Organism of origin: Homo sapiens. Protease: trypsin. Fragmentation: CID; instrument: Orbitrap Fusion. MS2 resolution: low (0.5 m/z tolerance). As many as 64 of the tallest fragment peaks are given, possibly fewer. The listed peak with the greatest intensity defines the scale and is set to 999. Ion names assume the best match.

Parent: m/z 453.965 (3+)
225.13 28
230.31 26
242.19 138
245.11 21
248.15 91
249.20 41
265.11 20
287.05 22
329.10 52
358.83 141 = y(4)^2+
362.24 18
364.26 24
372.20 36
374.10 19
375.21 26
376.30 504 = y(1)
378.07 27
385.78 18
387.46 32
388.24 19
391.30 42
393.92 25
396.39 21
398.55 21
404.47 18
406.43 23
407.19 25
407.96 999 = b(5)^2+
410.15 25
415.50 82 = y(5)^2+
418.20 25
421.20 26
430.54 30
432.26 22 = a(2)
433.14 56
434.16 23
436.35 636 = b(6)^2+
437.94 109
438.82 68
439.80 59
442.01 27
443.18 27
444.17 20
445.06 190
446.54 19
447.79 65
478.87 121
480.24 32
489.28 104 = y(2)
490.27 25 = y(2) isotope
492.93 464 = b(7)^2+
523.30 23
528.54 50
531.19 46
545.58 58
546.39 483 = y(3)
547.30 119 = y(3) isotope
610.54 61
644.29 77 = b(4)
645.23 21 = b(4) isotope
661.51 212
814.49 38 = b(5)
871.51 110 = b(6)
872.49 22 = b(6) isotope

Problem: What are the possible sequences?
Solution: (tmt)-MVALK(ac)GIK(tmt), 98%

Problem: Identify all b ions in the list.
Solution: b4, b5, b6 and b7.

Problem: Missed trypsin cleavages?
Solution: Missed sites: 0.

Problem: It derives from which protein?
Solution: Histone-lysine N-methyltransferase 2D (KMT2D, O14686), residues 3429 to 3436.